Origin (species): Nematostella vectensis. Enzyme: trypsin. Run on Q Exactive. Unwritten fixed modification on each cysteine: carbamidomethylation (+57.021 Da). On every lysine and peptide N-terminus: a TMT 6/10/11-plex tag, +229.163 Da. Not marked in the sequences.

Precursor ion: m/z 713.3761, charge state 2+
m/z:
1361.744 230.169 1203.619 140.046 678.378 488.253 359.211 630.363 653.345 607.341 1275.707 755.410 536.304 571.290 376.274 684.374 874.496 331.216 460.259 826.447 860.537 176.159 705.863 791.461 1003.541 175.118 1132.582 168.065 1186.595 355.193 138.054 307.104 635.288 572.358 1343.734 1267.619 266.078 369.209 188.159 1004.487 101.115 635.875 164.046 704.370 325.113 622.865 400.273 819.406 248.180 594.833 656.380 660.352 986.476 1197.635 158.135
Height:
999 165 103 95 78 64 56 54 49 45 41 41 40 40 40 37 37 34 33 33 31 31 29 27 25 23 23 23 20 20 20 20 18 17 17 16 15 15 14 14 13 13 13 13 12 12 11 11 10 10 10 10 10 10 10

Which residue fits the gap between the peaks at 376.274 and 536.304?
The residue mass of cysteine (C) with carbamidomethylation is 160.031, which matches the gap of 160.030.

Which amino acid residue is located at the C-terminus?
It is lysine (K).

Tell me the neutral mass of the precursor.
(m/z − 1.00728) × 2 = 1424.738 Da.

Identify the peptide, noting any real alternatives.
EEM[+15.9949]IAACK
Match probability: 99%

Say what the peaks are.
376.274,y1+
536.304,y2+
607.341,y3+
678.378,y4+
791.461,y5+
359.211,b1+
488.253,b2+
635.288,b3+
819.406,b5+
874.496,y6-CH4SO+
1003.541,y7-CH4SO+
571.290,b3-CH4SO+
684.374,b4-CH4SO+
755.410,b5-CH4SO+
826.447,b6-CH4SO+
986.476,b7-CH4SO+
331.216,a1+
460.259,a2+
704.370,p-H2O++
230.169,whole tag

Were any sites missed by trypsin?
It has none.

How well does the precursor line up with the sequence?
Calculation gives m/z 713.3777, hence an error of -2.3 ppm.